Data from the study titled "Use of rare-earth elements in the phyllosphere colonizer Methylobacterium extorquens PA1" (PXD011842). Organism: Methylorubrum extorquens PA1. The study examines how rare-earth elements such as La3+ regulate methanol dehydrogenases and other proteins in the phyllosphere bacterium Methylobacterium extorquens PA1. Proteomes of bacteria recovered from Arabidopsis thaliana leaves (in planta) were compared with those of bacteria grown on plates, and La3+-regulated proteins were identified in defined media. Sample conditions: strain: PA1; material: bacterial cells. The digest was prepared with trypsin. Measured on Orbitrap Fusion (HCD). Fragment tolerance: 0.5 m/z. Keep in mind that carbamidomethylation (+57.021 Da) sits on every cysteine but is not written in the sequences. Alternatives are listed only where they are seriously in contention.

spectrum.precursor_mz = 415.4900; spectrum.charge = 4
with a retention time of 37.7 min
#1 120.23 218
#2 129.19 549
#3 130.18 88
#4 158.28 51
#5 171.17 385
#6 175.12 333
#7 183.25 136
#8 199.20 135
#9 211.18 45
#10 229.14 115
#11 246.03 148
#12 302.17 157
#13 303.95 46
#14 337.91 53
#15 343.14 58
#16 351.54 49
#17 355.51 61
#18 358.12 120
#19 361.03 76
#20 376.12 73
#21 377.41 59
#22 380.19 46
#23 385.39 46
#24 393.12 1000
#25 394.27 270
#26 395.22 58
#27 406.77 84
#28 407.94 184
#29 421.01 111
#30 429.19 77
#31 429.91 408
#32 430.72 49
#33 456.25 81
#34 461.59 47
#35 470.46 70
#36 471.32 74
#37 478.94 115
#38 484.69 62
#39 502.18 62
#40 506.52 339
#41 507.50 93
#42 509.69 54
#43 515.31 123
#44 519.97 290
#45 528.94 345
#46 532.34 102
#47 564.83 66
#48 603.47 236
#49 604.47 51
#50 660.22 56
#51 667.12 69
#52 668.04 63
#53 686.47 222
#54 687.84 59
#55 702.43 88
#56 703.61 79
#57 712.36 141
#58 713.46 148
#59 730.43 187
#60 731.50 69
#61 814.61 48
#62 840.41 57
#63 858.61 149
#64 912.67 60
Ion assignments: 393.12 [y3] | 429.91 [b7++] | 171.17 [a2] | 528.94 [b9++] | 506.52 [y4] | 175.12 [y1] | 519.97 [b9-H2O++] | 394.27 [y3 iso1] | 603.47 [y5] | 686.47 [y6-H2O] | 120.23 [imm. F] | 302.17 [y5++] | 858.61 [b7] | 246.03 [y2] | 199.20 [b2] | 229.14 [y2-NH3] | 421.01 [b7-H2O++] | 507.50 [y4 iso1] | 667.12 [y11++] | 604.47 [y5 iso1]
What it could be:
  VVKPYRDPTPIFAR | secure, 99%
Modifications: none
Cleavages seen: 8 of 13
Source protein: Ribonuclease E (rne, A0AAX3WBP7)
Protein positions: 523-536
Species: Methylorubrum extorquens
Observed mass: 1657.931 Da
Residues the ladder does not order: P4-D7, P8-T9